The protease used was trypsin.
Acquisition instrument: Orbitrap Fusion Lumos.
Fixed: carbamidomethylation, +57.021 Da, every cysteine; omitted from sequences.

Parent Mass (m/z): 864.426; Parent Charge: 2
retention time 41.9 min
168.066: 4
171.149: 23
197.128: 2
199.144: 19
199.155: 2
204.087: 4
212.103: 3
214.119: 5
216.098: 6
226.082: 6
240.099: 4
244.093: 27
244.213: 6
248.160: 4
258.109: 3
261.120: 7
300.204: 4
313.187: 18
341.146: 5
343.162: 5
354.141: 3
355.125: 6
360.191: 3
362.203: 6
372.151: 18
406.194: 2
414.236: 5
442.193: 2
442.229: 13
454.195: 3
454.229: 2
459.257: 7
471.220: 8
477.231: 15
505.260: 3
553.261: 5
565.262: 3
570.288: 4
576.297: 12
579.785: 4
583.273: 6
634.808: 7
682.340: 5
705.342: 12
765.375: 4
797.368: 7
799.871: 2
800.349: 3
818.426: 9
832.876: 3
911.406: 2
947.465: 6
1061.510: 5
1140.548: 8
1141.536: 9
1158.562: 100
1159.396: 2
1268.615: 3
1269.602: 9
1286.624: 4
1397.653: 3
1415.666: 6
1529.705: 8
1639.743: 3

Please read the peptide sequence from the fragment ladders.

With a charge of 2+, the precursor at m/z 864.426 amounts to 1726.837 Da as a neutral molecule.

y ladder, starting at 19.018 for water plus a proton, read from the C-terminus:
y2 248.160: +229.142 = a gap that could be K + T
y3 362.203: +114.043 = N
y4 477.231: +115.028 = D
y5 576.297: +99.066 = V
y6 705.342: +129.045 = E
y7 818.426: +113.084 = L/I
y8 947.465: +129.039 = E
y9 1061.510: +114.045 = N
y10 1158.562: +97.052 = P
y11 1286.624: +128.062 = Q
y12 1415.666: +129.042 = E
y13 1529.705: +114.039 = N
Step from the final y ion to the whole peptide (MH+): 198.14 = perhaps V + V

b ladder as read from the N-terminus, with a proton (1.007) as the base:
b2 199.144: +198.137 = perhaps V + V
b3 313.187: +114.043 = N
b4 442.229: +129.042 = E
b5 570.288: +128.059 = Q

Sequence with mass gaps: [gap 198.137]NEQPNELEVDN[gap 229.142]. I and L are not distinguished.

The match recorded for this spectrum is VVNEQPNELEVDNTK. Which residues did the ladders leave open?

198.137: VV, 198.137 by calculation
229.142: TK, 229.143 by calculation
Whole peptide: calculated 1726.837 Da, measured 1726.837.

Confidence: 0.99
Peak labels: y10 at 1158.562 | internal NE at 244.093 | a2 at 171.149 | b2 at 199.144 | internal NEQ at 372.151 | b3 at 313.187 | y4 at 477.231 | b4 at 442.229 | y6 at 705.342 | y5 at 576.297 | y7 at 818.426 | y11-17 at 1269.602 | y10-17 at 1141.536 | y10-18 at 1140.548 | internal VNEQ at 471.220 | y13 at 1529.705 | y11-18^2 at 634.808 | internal NT at 216.098 | internal PNELE at 583.273 | y8 at 947.465 | y3 at 362.203 | y12 at 1415.666 | internal NE-18 at 226.082 | y9 at 1061.510 | internal PNELEV at 682.340 | internal PNE at 341.146 | b5-17 at 553.261 | internal VN at 214.119 | internal VNE at 343.162 | a4 at 414.236 | y11 at 1286.624 | y10^2 at 579.785 | b5 at 570.288 | internal EQ-18 at 240.099 | y2 at 248.160 | internal EQ at 258.109 | internal PN at 212.103 | internal NEQ-18 at 354.141 | y12-18 at 1397.653 | y11-18 at 1268.615 | internal PNEL at 454.229